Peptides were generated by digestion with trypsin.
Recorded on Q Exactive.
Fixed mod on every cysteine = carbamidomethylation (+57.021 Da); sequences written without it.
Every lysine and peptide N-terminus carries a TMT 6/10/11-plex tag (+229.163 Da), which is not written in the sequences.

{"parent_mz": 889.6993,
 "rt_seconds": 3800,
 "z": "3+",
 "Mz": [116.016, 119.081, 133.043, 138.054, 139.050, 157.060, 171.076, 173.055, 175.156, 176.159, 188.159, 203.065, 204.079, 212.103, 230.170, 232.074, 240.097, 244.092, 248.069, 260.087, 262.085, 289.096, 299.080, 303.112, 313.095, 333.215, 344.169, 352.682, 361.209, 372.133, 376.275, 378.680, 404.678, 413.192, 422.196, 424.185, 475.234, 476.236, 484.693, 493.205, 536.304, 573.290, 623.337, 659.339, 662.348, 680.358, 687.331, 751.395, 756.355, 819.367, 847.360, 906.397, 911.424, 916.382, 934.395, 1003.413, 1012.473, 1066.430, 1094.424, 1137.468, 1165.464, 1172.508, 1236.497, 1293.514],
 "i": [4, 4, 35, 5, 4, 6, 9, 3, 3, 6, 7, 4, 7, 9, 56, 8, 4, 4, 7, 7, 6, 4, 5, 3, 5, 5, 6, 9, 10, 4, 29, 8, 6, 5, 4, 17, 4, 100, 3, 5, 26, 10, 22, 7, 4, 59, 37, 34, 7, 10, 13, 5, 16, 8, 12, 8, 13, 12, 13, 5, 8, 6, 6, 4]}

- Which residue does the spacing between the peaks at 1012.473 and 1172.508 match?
  The two peaks differ by 160.035; this matches cysteine (C) with carbamidomethylation, residue mass 160.031.

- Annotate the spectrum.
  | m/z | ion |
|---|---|
| 376.275 | y1 |
| 536.304 | y2 |
| 623.337 | y3 |
| 680.358 | y4 |
| 751.395 | y5 |
| 911.424 | y6 |
| 1012.473 | y7 |
| 1172.508 | y8 |
| 361.209 | b1 |
| 476.236 | b2 |
| 573.290 | b3 |
| 687.331 | b4 |
| 847.360 | b5 |
| 934.395 | b6 |
| 1094.424 | b7 |
| 1165.464 | b8 |
| 1236.497 | b9 |
| 1293.514 | b10 |
| 662.348 | y4-18 |
| 916.382 | b6-18 |
| 333.215 | a1 |
| 659.339 | a4 |
| 819.367 | a5 |
| 906.397 | a6 |
| 1066.430 | a7 |
| 1137.468 | a8 |
| 173.055 | internal GD |
| 203.065 | internal DS |
| 204.079 | internal CA-28 |
| 212.103 | internal PN |
| 232.074 | internal CA |
| 244.092 | internal AGD |
| 248.069 | internal CS |
| 260.087 | internal GDS |
| 262.085 | internal CT |
| 289.096 | internal CAG |
| 303.112 | internal CAA |
| 372.133 | internal PNC |
| 133.043 | imm(C(cam)) |
| 230.170 | intact tag |

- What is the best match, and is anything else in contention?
  MDPNCSCAAGDSCTCAGSCK
P(correct): 0.99